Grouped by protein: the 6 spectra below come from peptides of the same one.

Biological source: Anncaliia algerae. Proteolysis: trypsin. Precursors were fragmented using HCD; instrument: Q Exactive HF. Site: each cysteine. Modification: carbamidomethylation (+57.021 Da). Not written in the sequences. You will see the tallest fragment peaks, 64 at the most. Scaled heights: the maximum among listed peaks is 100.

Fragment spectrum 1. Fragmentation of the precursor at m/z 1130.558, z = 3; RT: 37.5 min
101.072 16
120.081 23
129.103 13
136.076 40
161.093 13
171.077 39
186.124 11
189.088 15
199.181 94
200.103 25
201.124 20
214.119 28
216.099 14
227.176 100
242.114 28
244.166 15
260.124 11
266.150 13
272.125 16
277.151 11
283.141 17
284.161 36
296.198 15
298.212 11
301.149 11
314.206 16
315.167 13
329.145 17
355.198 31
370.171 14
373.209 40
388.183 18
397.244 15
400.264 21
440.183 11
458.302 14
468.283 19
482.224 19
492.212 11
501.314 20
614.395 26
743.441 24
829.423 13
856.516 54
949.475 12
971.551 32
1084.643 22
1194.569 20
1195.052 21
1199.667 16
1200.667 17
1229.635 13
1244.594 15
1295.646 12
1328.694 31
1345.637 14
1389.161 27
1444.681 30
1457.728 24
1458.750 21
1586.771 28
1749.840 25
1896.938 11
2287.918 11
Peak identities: {"101.072": "imm Q", "120.081": "imm F", "129.103": "y1-18", "136.076": "imm Y", "161.093": "int ST-28", "171.077": "int ST-18", "186.124": "int VN-28", "189.088": "int ST", "199.181": "a2", "200.103": "int AQ", "201.124": "int LS", "214.119": "int VN", "216.099": "int QS", "227.176": "b2", "242.114": "int STA-18", "244.166": "y2", "260.124": "int STA", "283.141": "int TAQ-18", "296.198": "b3-18", "301.149": "int TAQ", "314.206": "b3", "315.167": "int TVN", "329.145": "int NVD", "373.209": "int LSTA", "388.183": "int STAQ", "397.244": "b4-18", "400.264": "y3", "440.183": "int FYE", "468.283": "b5-18", "492.212": "int NVDY", "501.314": "y4", "614.395": "y5", "743.441": "y6", "856.516": "y7", "971.551": "y8", "1084.643": "y9", "1194.569": "y19^2", "1199.667": "y10", "1200.667": "y10+i", "1328.694": "y11", "1457.728": "y12", "1586.771": "y13", "1749.840": "y14", "1896.938": "y15"}
Interpretation: ILSTAQSTTVNVDYFYEEEDLDLELTRPK (99%)

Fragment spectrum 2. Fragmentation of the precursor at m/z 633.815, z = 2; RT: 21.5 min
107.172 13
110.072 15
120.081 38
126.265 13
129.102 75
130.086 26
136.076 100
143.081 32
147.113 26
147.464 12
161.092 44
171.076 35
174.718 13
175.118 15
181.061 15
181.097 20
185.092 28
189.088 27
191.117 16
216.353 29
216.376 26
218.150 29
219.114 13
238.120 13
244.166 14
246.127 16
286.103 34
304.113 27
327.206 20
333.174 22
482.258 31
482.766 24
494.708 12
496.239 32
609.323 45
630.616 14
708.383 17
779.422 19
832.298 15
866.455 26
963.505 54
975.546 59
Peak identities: {"129.102": "y1-18", "130.086": "y1-17", "136.076": "imm Y", "147.113": "y1", "161.092": "a2", "171.076": "b2-18", "185.092": "int PS", "189.088": "b2", "218.150": "y2", "286.103": "b3-18", "304.113": "b3", "333.174": "y3", "482.258": "y9^2", "496.239": "y4", "609.323": "y5", "708.383": "y6", "779.422": "y7", "866.455": "y8", "963.505": "y9"}
Interpretation: TSDPSAVLYDAK (99%)

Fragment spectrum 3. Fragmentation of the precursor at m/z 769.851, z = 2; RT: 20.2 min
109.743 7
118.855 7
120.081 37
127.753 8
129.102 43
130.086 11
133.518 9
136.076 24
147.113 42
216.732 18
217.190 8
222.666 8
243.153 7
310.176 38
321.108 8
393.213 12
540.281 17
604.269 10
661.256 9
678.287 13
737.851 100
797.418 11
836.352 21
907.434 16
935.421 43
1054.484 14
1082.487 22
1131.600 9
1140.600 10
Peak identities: {"120.081": "imm F", "129.102": "y1-18", "130.086": "y1-17", "136.076": "imm Y", "147.113": "y1", "243.153": "a2", "310.176": "y2", "393.213": "y3-64", "540.281": "y4-64", "661.256": "b5-17", "678.287": "b5", "737.851": "precursor-64^2", "797.418": "y7-64", "836.352": "b7", "935.421": "b8", "1082.487": "b9"}
Interpretation: RNEYDSAVFM[+15.9949]YK (99%)

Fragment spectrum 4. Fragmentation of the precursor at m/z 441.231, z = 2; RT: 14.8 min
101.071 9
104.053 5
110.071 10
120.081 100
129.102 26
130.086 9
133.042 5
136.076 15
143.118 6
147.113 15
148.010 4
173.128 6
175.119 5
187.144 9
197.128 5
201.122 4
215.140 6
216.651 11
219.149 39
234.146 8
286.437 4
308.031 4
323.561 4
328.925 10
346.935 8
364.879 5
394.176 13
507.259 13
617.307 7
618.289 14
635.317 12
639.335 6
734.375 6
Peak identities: {"101.071": "imm Q", "120.081": "imm F", "129.102": "y1-18", "130.086": "y1-17", "133.042": "imm C(cam)", "147.113": "y1", "219.149": "a2", "234.146": "y2", "394.176": "y3", "507.259": "y4", "617.307": "y5-18", "618.289": "y5-17", "635.317": "y5", "734.375": "y6"}
Interpretation: FVQLCSK (99%)

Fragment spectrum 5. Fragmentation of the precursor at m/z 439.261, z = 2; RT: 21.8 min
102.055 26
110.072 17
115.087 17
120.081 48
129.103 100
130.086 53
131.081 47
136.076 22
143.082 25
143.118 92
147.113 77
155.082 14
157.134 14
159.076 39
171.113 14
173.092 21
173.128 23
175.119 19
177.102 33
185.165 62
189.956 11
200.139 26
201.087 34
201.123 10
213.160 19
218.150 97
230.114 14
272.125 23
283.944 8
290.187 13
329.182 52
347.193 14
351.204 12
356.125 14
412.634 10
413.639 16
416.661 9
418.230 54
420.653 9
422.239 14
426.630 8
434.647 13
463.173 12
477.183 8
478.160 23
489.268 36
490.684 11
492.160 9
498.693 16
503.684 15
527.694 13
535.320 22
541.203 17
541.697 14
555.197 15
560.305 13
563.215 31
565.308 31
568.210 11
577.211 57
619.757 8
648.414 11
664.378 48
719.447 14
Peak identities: {"120.081": "imm F", "129.103": "y1-18", "130.086": "y1-17", "131.081": "a2", "147.113": "y1", "159.076": "b2", "230.114": "b3", "351.204": "y3", "422.239": "y4", "535.320": "y5", "648.414": "y6", "719.447": "y7"}
Interpretation: SAAIIAGFK (99%)

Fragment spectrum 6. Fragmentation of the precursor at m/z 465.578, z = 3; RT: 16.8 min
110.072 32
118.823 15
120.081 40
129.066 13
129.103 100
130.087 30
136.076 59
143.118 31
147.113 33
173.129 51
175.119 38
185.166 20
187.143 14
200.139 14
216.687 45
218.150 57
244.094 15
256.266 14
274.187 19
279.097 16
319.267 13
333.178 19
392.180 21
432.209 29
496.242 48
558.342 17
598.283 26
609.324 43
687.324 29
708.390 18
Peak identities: {"129.103": "y1-18", "130.087": "y1-17", "136.076": "imm Y", "147.113": "y1", "200.139": "y2-18", "218.150": "y2", "279.097": "int YD", "333.178": "y3", "392.180": "int LYD", "432.209": "b4", "496.242": "y4", "598.283": "b6-18", "609.324": "y5", "687.324": "b7", "708.390": "y6"}
Interpretation: KTSDPSAVLYDAK (99%)

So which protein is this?
Hsp70-like protein (H312_02450, A0A059EYP3).

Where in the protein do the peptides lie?
KTSDPSAVLYDAK (62-74), TSDPSAVLYDAK (63-74), SAAIIAGFK (174-182), ILSTAQSTTVNVDYFYEEEDLDLELTRPK (298-326), FVQLCSK (327-333), RNEYDSAVFMYK (586-597).

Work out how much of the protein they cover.
11% (70 of 665 residues).